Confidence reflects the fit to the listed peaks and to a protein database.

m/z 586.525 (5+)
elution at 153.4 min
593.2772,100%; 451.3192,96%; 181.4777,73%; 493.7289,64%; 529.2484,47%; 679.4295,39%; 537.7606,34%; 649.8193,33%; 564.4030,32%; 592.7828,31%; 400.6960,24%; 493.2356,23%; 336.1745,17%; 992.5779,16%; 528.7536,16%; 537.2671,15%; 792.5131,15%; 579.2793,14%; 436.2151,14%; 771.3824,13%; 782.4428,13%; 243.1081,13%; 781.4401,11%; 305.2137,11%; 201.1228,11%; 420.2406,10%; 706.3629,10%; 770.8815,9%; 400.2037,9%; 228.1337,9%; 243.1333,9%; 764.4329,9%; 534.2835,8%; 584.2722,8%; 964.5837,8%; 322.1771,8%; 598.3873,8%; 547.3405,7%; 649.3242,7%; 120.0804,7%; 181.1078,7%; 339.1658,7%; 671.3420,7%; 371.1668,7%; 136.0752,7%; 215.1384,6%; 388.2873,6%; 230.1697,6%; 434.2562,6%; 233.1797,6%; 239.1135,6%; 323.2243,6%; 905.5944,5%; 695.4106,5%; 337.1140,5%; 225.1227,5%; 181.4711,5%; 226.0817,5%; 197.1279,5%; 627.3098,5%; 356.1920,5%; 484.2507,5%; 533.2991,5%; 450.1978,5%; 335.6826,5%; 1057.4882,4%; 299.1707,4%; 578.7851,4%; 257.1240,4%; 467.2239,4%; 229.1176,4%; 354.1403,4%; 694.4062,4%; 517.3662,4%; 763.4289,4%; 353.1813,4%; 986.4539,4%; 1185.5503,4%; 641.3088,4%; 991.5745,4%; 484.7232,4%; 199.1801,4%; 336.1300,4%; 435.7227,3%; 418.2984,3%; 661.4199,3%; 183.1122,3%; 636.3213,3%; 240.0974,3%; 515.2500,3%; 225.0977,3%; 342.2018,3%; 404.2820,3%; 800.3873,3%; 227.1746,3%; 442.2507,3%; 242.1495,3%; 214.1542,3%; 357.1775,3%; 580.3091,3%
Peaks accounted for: 451.3192 -> y1 +K(tmtpro); 564.4030 -> y2 +L; 679.4295 -> y3 +D; 792.5131 -> y4 +L; 905.5944 -> y5 +L; 420.2406 -> b1 +(tmtpro)-N(deam); 534.2835 -> b3 +GG; 671.3420 -> b4 +H; 336.1745 -> b4++; 800.3873 -> b5 +E; 400.6960 -> b5++; 436.2151 -> b6++ +A; 986.4539 -> b7 +D; 493.7289 -> b7++; 1057.4882 -> b8 +A; 529.2484 -> b8++; 1185.5503 -> b9 +Q; 593.2772 -> b9++; 649.8193 -> b10++ +I; 706.3629 -> b11++ +L; 770.8815 -> b12++ +E; 661.4199 -> y3-H2O; 484.7232 -> b7-H2O++; 584.2722 -> b9-H2O++; 641.3088 -> b10-NH3++; 199.1801 -> internal-IL-CO; 201.1228 -> internal-LD-CO; 214.1542 -> internal-QI-CO; 215.1384 -> internal-LE-CO; 225.1227 -> internal-LE-H2O; 227.1746 -> internal-IL; 228.1337 -> internal-LN; 229.1176 -> internal-LD; 242.1495 -> internal-QI; 243.1081 -> internal-NQ; 243.1333 -> internal-LE; 257.1240 -> internal-QQ; 339.1658 -> internal-ELN-H2O; 342.2018 -> internal-LLD; 356.1920 -> internal-LNQ; 357.1775 -> internal-ELN; 371.1668 -> internal-NQQ; 484.2507 -> internal-LNQQ; 305.2137 -> intact tag; 771.3824 -> b12++ 13C
Candidate sequences:
- (tmtpro)-N(deam)GGHEADAQILELNQQLLDLK(tmtpro) | 0.99
Mods: a TMTpro tag on the N-terminus, deamidation on N1 and a TMTpro tag on K21
Elemental formula: C115[13C]14H212N30[15N]4O42
Cleavages seen: 16 of 20
Source protein: Microtubule-associated protein RP/EB family member 3 (Mapre3, Q6PER3)
Protein positions: 193-213
Taxon: Mus musculus

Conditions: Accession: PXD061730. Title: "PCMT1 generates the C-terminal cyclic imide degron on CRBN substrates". The study's record names Homo sapiens and Mus musculus. Experimental condition: run type: fraction series; material: hippocampus; tmt channels: wild type and Crbn knockout mice (4 each); fraction: 7. The digestion used trypsin. For these measurements the instrument was Orbitrap Eclipse and fragmentation was done by HCD.